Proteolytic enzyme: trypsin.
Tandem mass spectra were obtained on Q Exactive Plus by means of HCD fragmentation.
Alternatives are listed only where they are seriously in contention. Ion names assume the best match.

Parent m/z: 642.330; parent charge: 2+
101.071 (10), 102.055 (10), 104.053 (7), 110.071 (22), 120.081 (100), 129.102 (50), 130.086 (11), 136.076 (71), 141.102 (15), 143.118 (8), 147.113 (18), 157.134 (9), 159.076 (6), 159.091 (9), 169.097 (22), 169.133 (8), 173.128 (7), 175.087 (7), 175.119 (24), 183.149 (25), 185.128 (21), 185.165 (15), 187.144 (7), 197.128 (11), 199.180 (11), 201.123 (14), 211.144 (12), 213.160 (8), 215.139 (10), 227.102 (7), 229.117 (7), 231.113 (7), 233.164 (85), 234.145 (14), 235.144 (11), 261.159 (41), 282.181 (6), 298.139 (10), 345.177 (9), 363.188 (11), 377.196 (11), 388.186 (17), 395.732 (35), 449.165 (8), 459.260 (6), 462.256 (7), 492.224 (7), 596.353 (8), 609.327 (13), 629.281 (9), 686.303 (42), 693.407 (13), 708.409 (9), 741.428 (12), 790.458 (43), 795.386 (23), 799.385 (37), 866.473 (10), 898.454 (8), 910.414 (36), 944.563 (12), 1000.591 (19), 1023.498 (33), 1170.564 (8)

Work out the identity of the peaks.
147.113 → y1 +K
234.145 → y2 +S
363.188 → y3 +E
462.256 → y4 +V
609.327 → y5 +F
795.386 → y7 +GQ[Deamidated]
910.414 → y8 +D
1023.498 → y9 +I
1170.564 → y10 +F
261.159 → b2 +LF
129.102 → y1-18
130.086 → y1-17
345.177 → y3-18
233.164 → a2
449.165 → int(DGQ[Deamidated]F)
102.055 → E immonium
120.081 → F immonium

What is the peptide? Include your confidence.
1) LFIDGQ[Deamidated]FVESK, almost certain, 98%

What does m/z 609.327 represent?
m/z 609.327 is identified as y5, representing the last 5 residues (FVESK), charge 1+.

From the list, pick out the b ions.
b2.

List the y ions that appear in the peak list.
y1, y2, y3, y4, y5, y7, y8, y9 and y10.